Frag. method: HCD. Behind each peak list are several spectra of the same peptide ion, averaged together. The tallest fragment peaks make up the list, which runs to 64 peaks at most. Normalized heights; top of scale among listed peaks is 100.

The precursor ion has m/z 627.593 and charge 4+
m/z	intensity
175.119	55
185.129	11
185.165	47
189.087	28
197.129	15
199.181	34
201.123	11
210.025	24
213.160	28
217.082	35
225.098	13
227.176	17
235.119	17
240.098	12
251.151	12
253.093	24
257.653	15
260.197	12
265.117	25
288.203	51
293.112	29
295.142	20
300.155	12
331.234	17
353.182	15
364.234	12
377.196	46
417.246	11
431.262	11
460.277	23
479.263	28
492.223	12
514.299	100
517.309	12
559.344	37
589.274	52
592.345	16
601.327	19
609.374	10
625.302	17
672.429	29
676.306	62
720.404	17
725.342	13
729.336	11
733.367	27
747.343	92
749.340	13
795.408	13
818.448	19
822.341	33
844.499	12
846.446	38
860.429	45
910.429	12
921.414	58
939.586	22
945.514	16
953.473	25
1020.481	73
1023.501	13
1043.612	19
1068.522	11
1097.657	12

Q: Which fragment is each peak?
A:
199.18 → a2
227.18 → b2
260.20 → y2
331.23 → y3
364.23 → b3
460.28 → y4
479.26 → b4
559.34 → y5
592.35 → b5
672.43 → y6
720.40 → b6
939.59 → y9
1097.66 → y11

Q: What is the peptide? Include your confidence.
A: IIHDLQTPEEPHSAPGILVEALK (confidence 0.99)

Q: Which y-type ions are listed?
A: y2, y3, y4, y5, y6, y9 and y11.

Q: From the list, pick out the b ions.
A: b2, b3, b4, b5 and b6.